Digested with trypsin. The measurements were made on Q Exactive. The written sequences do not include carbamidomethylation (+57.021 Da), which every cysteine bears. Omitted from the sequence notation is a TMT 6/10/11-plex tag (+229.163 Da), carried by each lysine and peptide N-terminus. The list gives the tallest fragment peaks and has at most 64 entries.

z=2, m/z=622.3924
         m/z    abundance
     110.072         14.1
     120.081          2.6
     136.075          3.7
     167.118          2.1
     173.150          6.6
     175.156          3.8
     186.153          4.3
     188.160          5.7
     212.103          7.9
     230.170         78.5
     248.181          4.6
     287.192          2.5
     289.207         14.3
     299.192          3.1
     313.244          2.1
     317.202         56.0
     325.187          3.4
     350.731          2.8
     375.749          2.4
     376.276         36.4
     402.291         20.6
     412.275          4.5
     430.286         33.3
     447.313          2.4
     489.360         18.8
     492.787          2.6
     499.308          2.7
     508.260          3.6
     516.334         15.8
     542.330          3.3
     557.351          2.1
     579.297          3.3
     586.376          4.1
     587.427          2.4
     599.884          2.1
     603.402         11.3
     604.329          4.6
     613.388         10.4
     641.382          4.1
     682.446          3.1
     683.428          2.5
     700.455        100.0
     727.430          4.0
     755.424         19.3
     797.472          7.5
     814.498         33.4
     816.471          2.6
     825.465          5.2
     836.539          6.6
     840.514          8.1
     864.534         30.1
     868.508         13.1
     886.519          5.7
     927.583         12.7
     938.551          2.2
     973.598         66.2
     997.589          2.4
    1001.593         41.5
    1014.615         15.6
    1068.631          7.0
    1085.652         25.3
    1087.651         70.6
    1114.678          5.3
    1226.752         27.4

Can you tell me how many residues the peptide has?
Its length is 7 residues.

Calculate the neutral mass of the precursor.
Multiplying (m/z − 1.00728) by 2 gives a neutral mass of 1242.770 Da.

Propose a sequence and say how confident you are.
SINPNLK (90%) or SLNPNIK (10%)
I/L variants: identical fragment masses.

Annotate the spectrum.
212.103: internal NP; 230.170: intact tag; 289.207: a(1)+; 317.202: b(1)+; 325.187: internal INP; 350.731: y(4)++; 376.276: y(1)+; 402.291: a(2)+; 412.275: b(2)-H2O+; 430.286: b(2)+; 489.360: y(2)+; 516.334: a(3)+; 586.376: y(3)-NH3+; 603.402: y(3)+; 613.388: parent-H2O++; 641.382: b(4)+; 682.446: y(4)-H2O+; 683.428: y(4)-NH3+; 700.455: y(4)+; 727.430: a(5)+; 755.424: b(5)+; 797.472: y(5)-NH3+; 814.498: y(5)+; 840.514: a(6)+; 868.508: b(6)+; 927.583: y(6)+

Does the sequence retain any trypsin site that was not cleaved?
No site was missed.

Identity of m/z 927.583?
Ion: y(6)+. m/z: 927.583. Corresponds to the last 6 residues (INPNLK), charge 1+.